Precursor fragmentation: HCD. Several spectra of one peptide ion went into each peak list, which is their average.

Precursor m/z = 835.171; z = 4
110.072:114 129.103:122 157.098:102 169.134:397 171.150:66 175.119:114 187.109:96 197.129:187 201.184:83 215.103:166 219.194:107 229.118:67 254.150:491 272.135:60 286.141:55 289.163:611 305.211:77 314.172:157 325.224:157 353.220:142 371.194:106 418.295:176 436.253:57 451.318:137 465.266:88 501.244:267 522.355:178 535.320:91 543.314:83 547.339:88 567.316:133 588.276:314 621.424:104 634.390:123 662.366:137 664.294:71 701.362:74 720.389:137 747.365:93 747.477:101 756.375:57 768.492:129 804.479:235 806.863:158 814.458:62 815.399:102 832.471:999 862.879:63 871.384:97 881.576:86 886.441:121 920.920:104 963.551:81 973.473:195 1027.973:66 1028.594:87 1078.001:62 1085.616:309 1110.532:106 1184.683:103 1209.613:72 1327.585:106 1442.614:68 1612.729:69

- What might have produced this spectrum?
  [iTRAQ8plex]-LEDGLPVGVVDVVEGLDGC[Carbamidomethyl]HSANISPDNR
Probability: 99%
Next best: none

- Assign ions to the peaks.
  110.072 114 immonium H
129.103 122 int VG-CO
157.098 102 int VG
169.134 397 int PV-CO
171.150 66 ?
175.119 114 y1
187.109 96 int VD-CO
197.129 187 int PV
201.184 83 ?
215.103 166 int VD
219.194 107 ?
229.118 67 int VE
254.150 491 int PVG
272.135 60 y2-NH3
286.141 55 int DGL
289.163 611 y2
305.211 77 tag ion
314.172 157 int VVD
325.224 157 ?
353.220 142 int PVGV
371.194 106 int GVVD
418.295 176 b1
436.253 57 ?
451.318 137 ?
465.266 88 ?
501.244 267 y4
522.355 178 ?
535.320 91 ?
543.314 83 ?
547.339 88 b2
567.316 133 int PVGVVD
588.276 314 y5
621.424 104 ?
634.390 123 ?
662.366 137 b3
664.294 71 y12^2
701.362 74 y6
720.389 137 ?
747.365 93 ?
747.477 101 ?
756.375 57 ?
768.492 129 ?
804.479 235 a5
806.863 158 y15^2
814.458 62 b5-H2O
815.399 102 y7
832.471 999 b5
862.879 63 y16-NH3^2
871.384 97 y16^2
881.576 86 ?
886.441 121 y8
920.920 104 y17^2
963.551 81 ?
973.473 195 y9
1027.973 66 y19^2
1028.594 87 b7
1078.001 62 ?
1085.616 309 b8
1110.532 106 y10
1184.683 103 b9
1209.613 72 ?
1327.585 106 y12
1442.614 68 y13
1612.729 69 y15

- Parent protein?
  6-phosphogluconolactonase (pgl, P52697), residues 111 to 139.

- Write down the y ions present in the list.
  y1, y2, y4, y5, y6, y7, y8, y9, y10, y12, y13, y15, y16, y17 and y19.

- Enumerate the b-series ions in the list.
  b1, b2, b3, b5, b7, b8 and b9.

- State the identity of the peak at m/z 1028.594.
  The annotation at m/z 1028.594 is b7, which stands for the first 7 residues (LEDGLPV), charge 1+.